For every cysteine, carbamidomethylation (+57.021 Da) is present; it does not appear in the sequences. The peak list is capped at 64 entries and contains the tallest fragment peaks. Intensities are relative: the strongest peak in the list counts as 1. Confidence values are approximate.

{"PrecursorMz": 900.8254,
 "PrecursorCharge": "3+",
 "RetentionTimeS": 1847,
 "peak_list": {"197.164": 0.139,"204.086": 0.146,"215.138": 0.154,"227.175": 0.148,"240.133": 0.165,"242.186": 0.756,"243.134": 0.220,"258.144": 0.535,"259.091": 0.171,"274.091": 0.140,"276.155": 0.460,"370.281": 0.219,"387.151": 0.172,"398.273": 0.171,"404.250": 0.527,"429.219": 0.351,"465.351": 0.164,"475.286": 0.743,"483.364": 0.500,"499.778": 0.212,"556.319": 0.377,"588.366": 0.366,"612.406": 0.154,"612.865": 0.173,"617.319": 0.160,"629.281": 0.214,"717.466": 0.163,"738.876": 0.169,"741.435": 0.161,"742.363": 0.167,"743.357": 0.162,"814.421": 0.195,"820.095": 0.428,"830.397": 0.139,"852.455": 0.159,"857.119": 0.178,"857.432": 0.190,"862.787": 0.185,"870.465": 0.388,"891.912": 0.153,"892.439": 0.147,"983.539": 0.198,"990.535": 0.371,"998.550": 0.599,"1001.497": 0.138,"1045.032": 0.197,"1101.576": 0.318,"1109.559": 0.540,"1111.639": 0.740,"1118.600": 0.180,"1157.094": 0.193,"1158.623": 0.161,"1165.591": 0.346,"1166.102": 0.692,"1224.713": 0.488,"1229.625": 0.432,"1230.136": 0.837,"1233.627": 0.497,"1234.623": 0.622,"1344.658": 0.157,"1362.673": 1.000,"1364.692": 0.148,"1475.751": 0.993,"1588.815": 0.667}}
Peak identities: {"y2+ +EK": 276.155, "y3+ +K": 404.250, "y4+ +A": 475.286, "y5+ +L": 588.366, "y8+ +NCK": 990.535, "y9+ +Q": 1118.600, "y10+ +D": 1233.627, "y10++": 617.319, "y11+ +E": 1362.673, "y12+ +L": 1475.751, "y13+ +I": 1588.815, "y19++": 1165.591, "y20++ +K": 1229.625, "y20+++": 820.095, "b2+ +LK": 242.186, "b3+ +K": 370.281, "b4+ +L": 483.364, "b5+ +E": 612.406, "b8+ +EEQ": 998.550, "b8++": 499.778, "b9+ +I": 1111.639, "b9++": 556.319, "b10+ +I": 1224.713, "b10++": 612.865, "y2-H2O+": 258.144, "y9-NH3+": 1101.576, "y11-H2O+": 1344.658, "y19-NH3++": 1157.094, "b4-H2O+": 465.351, "internal LE-CO": 215.138, "internal II": 227.175, "internal LE": 243.134, "internal EE": 259.091, "internal EEQ": 387.151, "y19++ M+1": 1166.102, "y20++ M+1": 1230.136, "y10+ M+1": 1234.623}
Matches:
* LKKLEEEQIILEDQNCKLAKEK selected as M+1 (90%)
PTMs: only the fixed ones; Chemical formula: C117H203N31O39S; Monoisotopic mass: 2698.4575 Da; Explained intensity: 75%; Backbone bonds with an ion: 15 of 21; Taxon: Homo sapiens; Precursor neutral mass: 2699.454 Da (M+1 peak); Order taken from the database: L1-K2, E6-Q8, N15-K17, E21-K22

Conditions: In terms of species, the sample is from Homo sapiens. Leukocyte subsets isolated from blood by positive magnetic enrichment of CD14, CD4, CD8, CD19 and CD56; quantitative proteome analysis by LC-MS/MS on a Q Exactive. Sample conditions: clinical group: rheumatoid arthritis; material: CD14+ monocytes; method: LC-MS/MS Q Exactive. Protease for the digest: trypsin. Spectra were acquired by HCD fragmentation.